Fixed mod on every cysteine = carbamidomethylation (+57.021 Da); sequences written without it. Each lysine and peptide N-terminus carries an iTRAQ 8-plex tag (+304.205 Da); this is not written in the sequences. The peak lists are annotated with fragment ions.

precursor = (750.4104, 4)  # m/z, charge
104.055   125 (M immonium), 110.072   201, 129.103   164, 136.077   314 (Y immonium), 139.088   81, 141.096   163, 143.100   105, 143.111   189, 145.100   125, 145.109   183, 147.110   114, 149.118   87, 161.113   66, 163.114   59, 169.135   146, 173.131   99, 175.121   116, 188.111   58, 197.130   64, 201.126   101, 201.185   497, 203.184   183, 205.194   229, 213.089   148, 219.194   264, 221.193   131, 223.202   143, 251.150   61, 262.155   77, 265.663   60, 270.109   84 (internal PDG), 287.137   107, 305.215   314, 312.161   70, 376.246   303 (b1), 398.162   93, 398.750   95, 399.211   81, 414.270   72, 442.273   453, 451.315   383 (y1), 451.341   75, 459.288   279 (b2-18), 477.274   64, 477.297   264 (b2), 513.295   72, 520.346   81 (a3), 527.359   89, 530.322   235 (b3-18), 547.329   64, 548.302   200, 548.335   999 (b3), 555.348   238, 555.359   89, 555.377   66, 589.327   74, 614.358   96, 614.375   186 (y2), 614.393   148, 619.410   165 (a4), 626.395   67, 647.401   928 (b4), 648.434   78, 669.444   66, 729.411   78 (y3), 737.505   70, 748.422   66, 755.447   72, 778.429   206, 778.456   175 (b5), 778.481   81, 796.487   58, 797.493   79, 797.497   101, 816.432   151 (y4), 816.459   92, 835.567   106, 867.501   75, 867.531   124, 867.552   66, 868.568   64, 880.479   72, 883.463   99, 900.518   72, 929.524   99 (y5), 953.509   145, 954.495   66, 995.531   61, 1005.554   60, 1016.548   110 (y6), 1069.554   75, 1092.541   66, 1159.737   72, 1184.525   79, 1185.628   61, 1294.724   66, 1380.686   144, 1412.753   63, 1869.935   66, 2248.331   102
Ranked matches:
#1 ATAVMPDGQFKDISLSDYK (near certain, 99%)
Modifications: only the fixed ones | Calculated mass: 2997.6249 Da | Precursor error: -4.1 ppm | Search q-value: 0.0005 | Source protein: Peroxiredoxin-1 (PRDX1, A0ABI8A017) | Species: Felis catus

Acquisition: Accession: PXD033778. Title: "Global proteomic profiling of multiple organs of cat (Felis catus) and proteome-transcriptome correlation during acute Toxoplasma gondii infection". Taxon: Felis catus. Cats were orally infected with Toxoplasma gondii PRU cysts or given PBS, and six organs were harvested on day 7 post-infection. iTRAQ 8-plex proteomics compared infected and control cats in each organ. Digestion of the proteins employed trypsin. Spectrometer: TripleTOF 5600.